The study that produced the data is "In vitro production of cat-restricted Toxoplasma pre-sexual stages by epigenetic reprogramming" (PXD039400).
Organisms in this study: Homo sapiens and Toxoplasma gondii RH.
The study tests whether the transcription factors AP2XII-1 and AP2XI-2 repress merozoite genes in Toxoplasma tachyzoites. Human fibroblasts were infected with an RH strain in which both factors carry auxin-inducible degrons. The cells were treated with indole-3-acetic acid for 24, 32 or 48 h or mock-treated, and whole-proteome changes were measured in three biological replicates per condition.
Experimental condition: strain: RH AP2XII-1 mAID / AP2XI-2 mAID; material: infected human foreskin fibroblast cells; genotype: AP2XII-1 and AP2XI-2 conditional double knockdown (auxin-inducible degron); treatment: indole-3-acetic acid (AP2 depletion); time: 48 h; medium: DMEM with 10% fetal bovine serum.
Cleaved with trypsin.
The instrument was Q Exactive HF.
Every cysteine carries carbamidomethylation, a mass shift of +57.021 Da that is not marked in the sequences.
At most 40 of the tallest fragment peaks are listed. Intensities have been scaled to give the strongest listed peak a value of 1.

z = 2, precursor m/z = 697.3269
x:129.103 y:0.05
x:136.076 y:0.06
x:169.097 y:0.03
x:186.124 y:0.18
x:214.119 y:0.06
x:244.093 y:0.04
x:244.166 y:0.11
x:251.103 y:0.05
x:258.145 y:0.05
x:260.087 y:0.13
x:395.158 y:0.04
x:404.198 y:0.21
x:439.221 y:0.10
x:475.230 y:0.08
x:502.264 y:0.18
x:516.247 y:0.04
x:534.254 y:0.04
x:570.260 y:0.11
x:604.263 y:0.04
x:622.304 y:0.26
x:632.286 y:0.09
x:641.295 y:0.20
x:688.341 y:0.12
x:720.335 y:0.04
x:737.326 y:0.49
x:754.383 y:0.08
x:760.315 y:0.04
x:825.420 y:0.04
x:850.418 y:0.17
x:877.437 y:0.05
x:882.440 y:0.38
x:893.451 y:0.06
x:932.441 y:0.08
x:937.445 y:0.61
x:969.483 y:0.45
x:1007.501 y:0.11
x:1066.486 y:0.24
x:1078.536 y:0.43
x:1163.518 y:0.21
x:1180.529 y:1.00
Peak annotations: 129.103 y1-H2O, 186.124 a2, 214.119 b2, 244.093 int(NE), 244.166 y2, 404.198 y3, 475.230 y4, 622.304 y5, 737.326 y6, 850.418 y7, 937.445 y8, 1066.486 y9, 1163.518 y10-NH3, 1180.529 y10
Matches:
1. NVNESIDFACPK (prob. 0.99)
Chemical formula: C59H92N16O21S
Calculated monoisotopic mass: 1392.6344 Da
Share of listed intensity explained: 55%
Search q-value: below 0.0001
Order not shown by the fragments: N1-V2, P11-K12